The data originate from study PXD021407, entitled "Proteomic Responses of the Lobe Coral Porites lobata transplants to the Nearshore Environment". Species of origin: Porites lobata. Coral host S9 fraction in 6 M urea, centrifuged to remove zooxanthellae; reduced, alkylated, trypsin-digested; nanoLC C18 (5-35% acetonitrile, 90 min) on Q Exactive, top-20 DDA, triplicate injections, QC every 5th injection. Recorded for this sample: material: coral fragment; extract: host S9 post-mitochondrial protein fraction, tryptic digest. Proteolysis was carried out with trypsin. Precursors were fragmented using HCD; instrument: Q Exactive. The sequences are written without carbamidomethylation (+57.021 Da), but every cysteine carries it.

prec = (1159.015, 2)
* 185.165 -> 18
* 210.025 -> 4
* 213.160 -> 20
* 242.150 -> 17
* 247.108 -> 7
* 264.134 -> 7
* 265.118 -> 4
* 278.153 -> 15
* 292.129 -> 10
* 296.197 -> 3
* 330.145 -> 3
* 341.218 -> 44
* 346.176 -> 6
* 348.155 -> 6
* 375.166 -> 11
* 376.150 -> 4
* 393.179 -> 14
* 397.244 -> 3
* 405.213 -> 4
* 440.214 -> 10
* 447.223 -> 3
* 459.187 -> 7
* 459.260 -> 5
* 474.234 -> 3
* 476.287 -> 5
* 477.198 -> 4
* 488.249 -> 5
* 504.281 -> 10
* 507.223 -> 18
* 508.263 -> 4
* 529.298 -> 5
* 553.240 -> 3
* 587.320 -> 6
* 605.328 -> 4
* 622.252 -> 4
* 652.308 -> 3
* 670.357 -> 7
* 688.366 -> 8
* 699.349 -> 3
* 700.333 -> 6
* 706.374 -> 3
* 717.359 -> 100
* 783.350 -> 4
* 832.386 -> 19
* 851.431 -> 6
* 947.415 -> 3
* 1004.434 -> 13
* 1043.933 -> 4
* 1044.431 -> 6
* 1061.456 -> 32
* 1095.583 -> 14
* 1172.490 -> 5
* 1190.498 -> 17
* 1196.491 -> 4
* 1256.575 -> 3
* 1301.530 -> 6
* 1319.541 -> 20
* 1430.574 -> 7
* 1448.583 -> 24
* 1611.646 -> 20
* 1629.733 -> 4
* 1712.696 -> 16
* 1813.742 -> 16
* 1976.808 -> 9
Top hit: VLQYTTYEEEGGDDPLNDMK 99%
Mods: none | Elemental formula: C99H149N23O39S | Intensity explained: 85% | Protein: Vinculin (PLOB_00004932, A0ABN8QBZ3) | Protein positions: 246-265 | Precursor neutral mass: 2316.015 Da
Assigned peaks: a2 (185.165), b2 (213.160), internal LQ (242.150), internal YT-H2O (247.108), internal QY-CO (264.134), internal YT (265.118), y2 (278.153), internal QY (292.129), b3 (341.218), y3-H2O (375.166), y3-NH3 (376.150), y3 (393.179), internal LQY (405.213), internal DPLN (440.214), a4 (476.287), b4 (504.281), y4 (507.223), b5-H2O (587.320), b5 (605.328), b6-H2O (688.366), y6-H2O (699.349), y6-NH3 (700.333), b6 (706.374), y6 (717.359), y7 (832.386), b7-H2O (851.431), y8 (947.415), y9 (1004.434), y18-H2O++ (1043.933), y10-NH3 (1044.431), y10 (1061.456), y11-H2O (1172.490), y11 (1190.498), b10 (1256.575), y12-H2O (1301.530), y12 (1319.541), y13-H2O (1430.574), y13 (1448.583), y14 (1611.646), y15 (1712.696), y16 (1813.742), y17 (1976.808)